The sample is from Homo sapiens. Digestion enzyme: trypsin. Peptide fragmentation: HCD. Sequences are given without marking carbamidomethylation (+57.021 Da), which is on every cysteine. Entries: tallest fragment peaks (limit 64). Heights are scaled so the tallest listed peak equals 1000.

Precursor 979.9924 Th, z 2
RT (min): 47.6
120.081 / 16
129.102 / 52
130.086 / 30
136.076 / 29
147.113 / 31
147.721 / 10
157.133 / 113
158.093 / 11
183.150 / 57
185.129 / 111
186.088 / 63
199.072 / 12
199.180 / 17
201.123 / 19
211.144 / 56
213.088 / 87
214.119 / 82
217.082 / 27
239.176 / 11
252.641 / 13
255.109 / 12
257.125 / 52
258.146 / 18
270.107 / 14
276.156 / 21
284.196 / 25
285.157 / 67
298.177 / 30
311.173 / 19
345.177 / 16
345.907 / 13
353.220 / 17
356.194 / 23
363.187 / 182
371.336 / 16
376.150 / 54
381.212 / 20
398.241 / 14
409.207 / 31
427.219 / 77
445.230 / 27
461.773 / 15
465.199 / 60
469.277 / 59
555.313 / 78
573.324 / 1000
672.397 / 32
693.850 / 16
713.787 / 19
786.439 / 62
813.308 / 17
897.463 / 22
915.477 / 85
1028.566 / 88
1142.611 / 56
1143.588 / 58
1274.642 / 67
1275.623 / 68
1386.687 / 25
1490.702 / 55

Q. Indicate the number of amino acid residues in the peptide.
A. A total of 18 residues.

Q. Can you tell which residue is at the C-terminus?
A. Lysine, K.

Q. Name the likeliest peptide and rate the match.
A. AIVNASEMDIQ[+0.9840]NVPLSEK [0.95]

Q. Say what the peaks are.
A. 573.324 y5 | 363.187 y3 | 157.133 a2 | 185.129 b2 | 1028.566 y9 | 915.477 y8 | 214.119 int(VN) | 555.313 y5-18 | 427.219 int(PLSE) | 285.157 int(VNA) | 1274.642 y11 | 186.088 int(NA) | 786.439 y7 | 469.277 b5 | 1143.588 y10 | 183.150 int(PL-28) | 211.144 int(PL) | 1490.702 y13 | 129.102 y1-18 | 672.397 y6 | 147.113 y1 | 298.177 int(PLS) | 130.086 y1-17 | 217.082 int(SE) | 284.196 b3 | 897.463 y8-18 | 276.156 y2 | 381.212 b4-17 | 201.123 int(LS) | 311.173 int(NVP) | 258.146 y2-18 | 345.177 y3-18 | 398.241 b4 | 199.072 int(SE-18) | 158.093 int(NA-28)

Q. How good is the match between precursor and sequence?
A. The deviation from the calculated m/z of 979.9906 is +1.8 ppm.